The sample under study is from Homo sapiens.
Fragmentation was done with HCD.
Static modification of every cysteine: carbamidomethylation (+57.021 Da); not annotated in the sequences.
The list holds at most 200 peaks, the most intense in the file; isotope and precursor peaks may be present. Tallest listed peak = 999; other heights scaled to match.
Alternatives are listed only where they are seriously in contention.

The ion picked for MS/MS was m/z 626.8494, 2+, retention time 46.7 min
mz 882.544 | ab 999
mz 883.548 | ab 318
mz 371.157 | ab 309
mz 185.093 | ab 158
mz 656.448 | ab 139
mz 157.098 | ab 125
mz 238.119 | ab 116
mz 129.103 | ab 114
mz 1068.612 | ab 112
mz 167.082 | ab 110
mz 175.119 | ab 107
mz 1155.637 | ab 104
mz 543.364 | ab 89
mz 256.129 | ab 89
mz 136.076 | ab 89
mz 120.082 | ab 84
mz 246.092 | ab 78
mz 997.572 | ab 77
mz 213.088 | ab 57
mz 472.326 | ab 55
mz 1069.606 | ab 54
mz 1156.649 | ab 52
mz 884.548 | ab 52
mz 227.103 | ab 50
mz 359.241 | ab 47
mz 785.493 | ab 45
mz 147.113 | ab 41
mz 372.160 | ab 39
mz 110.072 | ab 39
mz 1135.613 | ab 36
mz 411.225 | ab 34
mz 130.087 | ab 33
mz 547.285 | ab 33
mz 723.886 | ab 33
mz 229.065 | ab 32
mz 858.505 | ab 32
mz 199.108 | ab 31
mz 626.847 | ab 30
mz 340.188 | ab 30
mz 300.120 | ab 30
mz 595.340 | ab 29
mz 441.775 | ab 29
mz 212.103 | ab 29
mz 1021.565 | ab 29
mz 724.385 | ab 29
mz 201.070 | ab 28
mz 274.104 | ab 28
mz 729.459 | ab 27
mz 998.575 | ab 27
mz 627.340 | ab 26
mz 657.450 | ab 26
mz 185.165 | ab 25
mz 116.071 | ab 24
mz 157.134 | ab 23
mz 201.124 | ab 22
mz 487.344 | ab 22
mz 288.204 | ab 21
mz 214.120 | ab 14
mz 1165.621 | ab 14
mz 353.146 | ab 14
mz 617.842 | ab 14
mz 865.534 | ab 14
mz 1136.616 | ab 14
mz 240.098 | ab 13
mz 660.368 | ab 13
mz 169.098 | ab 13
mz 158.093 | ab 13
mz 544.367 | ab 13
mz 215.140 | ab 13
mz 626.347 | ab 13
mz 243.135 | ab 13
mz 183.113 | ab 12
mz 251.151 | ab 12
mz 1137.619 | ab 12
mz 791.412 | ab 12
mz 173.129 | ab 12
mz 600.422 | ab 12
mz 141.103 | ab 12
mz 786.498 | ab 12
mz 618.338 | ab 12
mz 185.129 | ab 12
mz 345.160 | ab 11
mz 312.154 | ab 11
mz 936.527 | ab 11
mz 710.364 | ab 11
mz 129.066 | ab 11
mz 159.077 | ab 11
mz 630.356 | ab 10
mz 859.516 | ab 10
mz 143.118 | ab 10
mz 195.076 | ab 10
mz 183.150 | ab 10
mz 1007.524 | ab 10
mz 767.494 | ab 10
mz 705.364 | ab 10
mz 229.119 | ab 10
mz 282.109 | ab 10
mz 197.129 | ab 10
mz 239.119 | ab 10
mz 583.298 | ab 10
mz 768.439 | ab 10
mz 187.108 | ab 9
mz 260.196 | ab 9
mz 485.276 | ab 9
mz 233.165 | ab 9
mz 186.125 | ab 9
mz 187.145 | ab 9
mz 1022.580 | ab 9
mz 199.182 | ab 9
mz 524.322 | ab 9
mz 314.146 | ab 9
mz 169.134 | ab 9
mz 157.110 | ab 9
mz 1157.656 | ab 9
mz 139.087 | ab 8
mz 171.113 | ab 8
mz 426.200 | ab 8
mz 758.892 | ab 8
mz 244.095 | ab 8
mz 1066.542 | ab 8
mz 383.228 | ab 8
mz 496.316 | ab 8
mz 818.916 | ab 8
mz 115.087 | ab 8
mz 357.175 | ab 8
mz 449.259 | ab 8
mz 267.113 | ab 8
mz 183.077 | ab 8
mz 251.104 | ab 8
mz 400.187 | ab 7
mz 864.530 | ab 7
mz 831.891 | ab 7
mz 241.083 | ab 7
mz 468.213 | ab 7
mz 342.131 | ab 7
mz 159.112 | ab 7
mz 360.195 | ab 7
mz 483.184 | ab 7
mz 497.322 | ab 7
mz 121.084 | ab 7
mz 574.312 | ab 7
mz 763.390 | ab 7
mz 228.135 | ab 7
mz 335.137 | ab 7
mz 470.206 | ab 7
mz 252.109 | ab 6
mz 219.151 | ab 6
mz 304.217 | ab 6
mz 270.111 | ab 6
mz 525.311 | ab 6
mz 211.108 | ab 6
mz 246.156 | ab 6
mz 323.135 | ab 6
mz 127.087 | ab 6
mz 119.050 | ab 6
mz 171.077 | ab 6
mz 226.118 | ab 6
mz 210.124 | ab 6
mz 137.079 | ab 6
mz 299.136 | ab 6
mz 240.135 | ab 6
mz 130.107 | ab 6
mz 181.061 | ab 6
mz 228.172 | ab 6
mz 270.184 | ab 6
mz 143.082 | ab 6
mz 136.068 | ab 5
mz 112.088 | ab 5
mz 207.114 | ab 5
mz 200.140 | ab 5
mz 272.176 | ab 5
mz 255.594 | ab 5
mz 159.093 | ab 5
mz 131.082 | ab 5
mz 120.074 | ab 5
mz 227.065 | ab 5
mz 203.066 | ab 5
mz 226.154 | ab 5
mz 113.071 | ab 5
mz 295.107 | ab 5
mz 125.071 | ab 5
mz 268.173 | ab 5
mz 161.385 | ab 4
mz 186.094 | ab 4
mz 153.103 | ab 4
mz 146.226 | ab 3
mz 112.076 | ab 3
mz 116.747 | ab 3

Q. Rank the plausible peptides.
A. PSADPELALALR
Estimated probability: 99%

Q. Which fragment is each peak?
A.
175.119  y1
288.204  y2
359.241  y3
472.326  y4
543.364  y5
656.448  y6
785.493  y7
882.544  y8
441.775  y8++
997.572  y9
1068.612  y10
1155.637  y11
185.093  b2
256.129  b3
371.157  b4
468.213  b5
157.110  y1-H2O
158.093  y1-NH3
864.530  y8-H2O
167.082  b2-H2O
238.119  b3-H2O
353.146  b4-H2O
157.098  a2
228.135  a3
617.842  parent-H2O++
626.847  parent++
131.082  int(SA-CO)
157.134  int(LA-CO)
159.077  int(SA)
185.129  int(LA)
199.108  int(PE-CO)
213.088  int(DP)
215.140  int(EL-CO)
227.103  int(PE)
243.135  int(EL)
274.104  int(SAD)
340.188  int(PEL)
342.131  int(DPE)
411.225  int(PELA)
112.088  imm. R-NH3
186.094  b2 isotope
372.160  b4 isotope
544.367  y5 isotope
618.338  parent-H2O++ isotope
657.450  y6 isotope
786.498  y7 isotope
883.548  y8 isotope
884.548  y8 2nd isotope
998.575  y9 isotope
1156.649  y11 isotope
1157.656  y11 2nd isotope

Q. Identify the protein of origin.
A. 26S proteasome non-ATPase regulatory subunit 4 (PSMD4, P55036), residues 210 to 221.